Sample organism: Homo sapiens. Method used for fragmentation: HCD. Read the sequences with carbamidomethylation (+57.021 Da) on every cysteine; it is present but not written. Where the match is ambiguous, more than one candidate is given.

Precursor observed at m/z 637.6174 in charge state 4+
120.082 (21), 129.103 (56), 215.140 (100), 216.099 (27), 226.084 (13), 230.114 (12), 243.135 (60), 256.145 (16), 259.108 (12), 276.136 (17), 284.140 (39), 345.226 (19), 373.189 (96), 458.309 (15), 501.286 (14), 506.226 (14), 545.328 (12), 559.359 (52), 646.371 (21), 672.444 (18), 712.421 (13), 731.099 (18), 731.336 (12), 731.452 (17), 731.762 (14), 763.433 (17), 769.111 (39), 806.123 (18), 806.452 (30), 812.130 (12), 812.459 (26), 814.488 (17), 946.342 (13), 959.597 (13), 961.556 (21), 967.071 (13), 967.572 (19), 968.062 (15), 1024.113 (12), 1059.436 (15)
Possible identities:
1. IENGSEFAQKLLKKFSLLKPWA | confident, 99%
Formula: C121H191N29O31
Theoretical neutral mass: 2546.4261 Da
Precursor error: +5.7 ppm
Bonds covered: 11 of 21
Source protein: Extracellular glycoprotein lacritin (LACRT, Q9GZZ8)
Order not shown by the fragments: G4-S5, F7-K13, S16-L18, W21-A22
Interpreted peaks:
- 215.140: a2
- 373.189: y3
- 243.135: b2
- 284.140: int PW
- 769.111: y20+++
- 812.459: y21+++ iso1
- 120.082: immonium F
- 961.556: y8
- 731.099: y19+++
- 814.488: y7
- 276.136: y2
- 256.145: int PW-CO
- 501.286: y4
- 959.597: y16++
- 812.130: y21+++
- 545.328: y9++
- 1024.113: y17++